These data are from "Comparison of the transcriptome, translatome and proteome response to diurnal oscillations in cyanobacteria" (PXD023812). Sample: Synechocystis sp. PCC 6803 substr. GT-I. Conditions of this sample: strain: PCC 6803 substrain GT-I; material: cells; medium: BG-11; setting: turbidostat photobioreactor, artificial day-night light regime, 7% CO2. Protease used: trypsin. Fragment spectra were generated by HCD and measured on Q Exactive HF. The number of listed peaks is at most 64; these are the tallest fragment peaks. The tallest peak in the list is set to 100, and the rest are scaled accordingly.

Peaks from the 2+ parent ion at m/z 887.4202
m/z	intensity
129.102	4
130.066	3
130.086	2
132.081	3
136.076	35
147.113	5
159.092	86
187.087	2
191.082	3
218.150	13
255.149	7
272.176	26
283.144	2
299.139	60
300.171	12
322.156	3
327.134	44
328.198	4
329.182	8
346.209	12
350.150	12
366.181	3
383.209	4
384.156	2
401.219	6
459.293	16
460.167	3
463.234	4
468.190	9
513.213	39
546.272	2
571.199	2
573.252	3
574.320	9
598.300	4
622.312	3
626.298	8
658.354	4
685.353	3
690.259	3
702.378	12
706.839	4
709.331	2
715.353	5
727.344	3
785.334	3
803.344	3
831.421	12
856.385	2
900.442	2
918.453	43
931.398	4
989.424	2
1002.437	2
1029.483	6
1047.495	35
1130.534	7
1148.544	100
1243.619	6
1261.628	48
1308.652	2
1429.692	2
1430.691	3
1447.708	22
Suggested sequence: YYWLTESEQDLQAK
Probability: 99%
Formula: C81H116N18O27
Theoretical neutral mass: 1772.8257 Da
Error: +0.1 ppm
Explained intensity: 91%
Backbone bonds with an ion: 12 of 13
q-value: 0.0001
Protein: Slr0907 protein (slr0907, Q55374)
Position in protein: 615-628
Organism: Synechocystis sp.
Ion assignments: {"129.10": "y1-H2O", "130.09": "y1-NH3", "136.08": "imm Y", "147.11": "y1", "159.09": "imm W", "218.15": "y2", "272.18": "internal WL-CO", "299.14": "a2", "300.17": "internal WL", "322.16": "internal YW-CO", "327.13": "b2", "328.20": "y3-H2O", "329.18": "y3-NH3", "346.21": "y3", "350.15": "internal YW", "383.21": "internal WLT-H2O", "401.22": "internal WLT", "459.29": "y4", "460.17": "internal SEQD", "463.23": "internal YWL", "513.21": "b3", "574.32": "y5", "598.30": "a4", "622.31": "y11-H2O²⁺", "626.30": "b4", "685.35": "y6-NH3", "702.38": "y6", "709.33": "b5-H2O", "715.35": "y12-H2O²⁺", "727.34": "b5", "831.42": "y7", "856.39": "b6", "900.44": "y8-H2O", "918.45": "y8", "1029.48": "y9-H2O", "1047.50": "y9", "1130.53": "y10-H2O", "1148.54": "y10", "1243.62": "y11-H2O", "1261.63": "y11", "1429.69": "y12-H2O", "1430.69": "y12-NH3", "1447.71": "y12"}